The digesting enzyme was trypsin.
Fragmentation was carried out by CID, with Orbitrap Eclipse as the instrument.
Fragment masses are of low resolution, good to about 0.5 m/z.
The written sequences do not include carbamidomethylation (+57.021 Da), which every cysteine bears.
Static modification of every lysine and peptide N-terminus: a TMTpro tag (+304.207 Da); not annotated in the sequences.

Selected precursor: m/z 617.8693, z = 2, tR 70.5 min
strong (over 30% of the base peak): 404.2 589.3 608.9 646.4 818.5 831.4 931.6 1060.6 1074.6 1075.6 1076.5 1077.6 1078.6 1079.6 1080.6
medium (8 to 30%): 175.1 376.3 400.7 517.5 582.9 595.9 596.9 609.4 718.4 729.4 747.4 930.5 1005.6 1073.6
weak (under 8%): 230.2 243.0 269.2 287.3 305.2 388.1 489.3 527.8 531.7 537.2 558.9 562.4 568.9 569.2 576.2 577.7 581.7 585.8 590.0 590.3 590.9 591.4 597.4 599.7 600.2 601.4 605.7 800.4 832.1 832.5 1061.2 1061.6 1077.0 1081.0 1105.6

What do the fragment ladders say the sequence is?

Precursor record: m/z 617.8693 | charge 2+ | neutral mass 1233.724 Da.

The y-ion series, read from the C-terminus, with a start of 19.018 (water plus a proton):
y1 175.1: +156.1 = R
y 589.3: +414.2 = a gap (residues unknown)
y 718.4: +129.1 = E
y 831.4: +113.0 = L/I
MH+ exceeds the last y ion by 403.3, corresponding to V with the terminal +304.21

From the N-terminus, the b series, with one proton (1.007) as its origin:
b1 404.2: +403.2 = V with the terminal +304.21
b2 517.5: +113.3 = L/I
b3 646.4: +128.9 = E
b4 747.4: +101.0 = T
b5 818.5: +71.1 = A
b6 931.6: +113.1 = L/I
b7 1060.6: +129.0 = E
MH+ less water exceeds the last b ion by 156.1, corresponding to R

The peptide matched here is VLETALER; its mass is calculated as 1233.725 Da. The ladders do not distinguish L from I.

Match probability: 99%
Fragment assignments: 175.1: y1, 589.3: y5, 718.4: y6, 831.4: y7, 404.2: b1, 517.5: b2, 646.4: b3, 747.4: b4, 818.5: b5, 931.6: b6, 1060.6: b7, 729.4: b4-18, 800.4: b5-18, 376.3: a1, 608.9: p-18^2